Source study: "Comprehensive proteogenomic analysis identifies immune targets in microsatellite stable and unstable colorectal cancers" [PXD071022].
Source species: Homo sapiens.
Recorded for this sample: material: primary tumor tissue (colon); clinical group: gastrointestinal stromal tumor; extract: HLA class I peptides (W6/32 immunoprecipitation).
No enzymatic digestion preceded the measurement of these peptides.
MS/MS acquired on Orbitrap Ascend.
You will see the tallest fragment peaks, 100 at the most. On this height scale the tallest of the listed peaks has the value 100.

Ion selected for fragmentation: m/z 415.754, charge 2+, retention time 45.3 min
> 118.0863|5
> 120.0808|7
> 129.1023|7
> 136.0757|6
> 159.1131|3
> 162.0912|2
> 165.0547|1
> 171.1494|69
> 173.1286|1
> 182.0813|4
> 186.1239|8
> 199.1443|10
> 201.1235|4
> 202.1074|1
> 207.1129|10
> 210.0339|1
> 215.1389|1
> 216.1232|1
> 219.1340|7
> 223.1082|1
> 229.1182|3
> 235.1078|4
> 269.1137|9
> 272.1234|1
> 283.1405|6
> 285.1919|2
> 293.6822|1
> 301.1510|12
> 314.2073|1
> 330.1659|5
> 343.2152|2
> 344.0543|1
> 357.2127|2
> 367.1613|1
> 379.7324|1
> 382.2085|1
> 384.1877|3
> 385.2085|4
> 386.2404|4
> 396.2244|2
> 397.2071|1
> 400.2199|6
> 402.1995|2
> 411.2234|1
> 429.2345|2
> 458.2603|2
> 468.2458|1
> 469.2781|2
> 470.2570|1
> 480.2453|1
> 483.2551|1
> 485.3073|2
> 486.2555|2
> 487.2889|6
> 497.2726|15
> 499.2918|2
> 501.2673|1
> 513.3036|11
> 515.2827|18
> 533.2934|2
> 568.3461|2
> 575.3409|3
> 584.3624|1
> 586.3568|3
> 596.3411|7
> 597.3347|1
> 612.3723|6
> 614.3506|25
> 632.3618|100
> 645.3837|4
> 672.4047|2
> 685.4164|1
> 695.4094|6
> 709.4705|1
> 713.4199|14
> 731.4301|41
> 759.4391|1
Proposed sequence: VVGKDLTV
Est. probability: 0.99
Modified residues: none
Elemental formula: C37H67N9O12
Calculated monoisotopic mass: 829.4909 Da
Bonds covered: 6 of 7
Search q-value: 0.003
From protein: EKC/KEOPS complex subunit LAGE3 (LAGE3, Q14657)
Measured neutral mass: 829.493 Da
Annotated peaks: 632.36 y6 | 171.15 a2 | 731.43 y7 | 614.35 y6-18 | 713.42 b7 | 301.15 internal GKD | 199.14 b2 | 186.12 internal GK | 219.13 y2 | 400.22 internal VGKD | 695.41 b7-18 | 612.37 b6 | 330.17 internal DLT | 118.09 y1 | 201.12 y2-18 | 575.34 y5 | 229.12 internal DL | 429.23 y4-18 | 285.19 internal VGK | 357.21 b7(2+) | 458.26 internal KDLT | 499.29 b5 | 314.21 y3-18 | 215.14 internal LT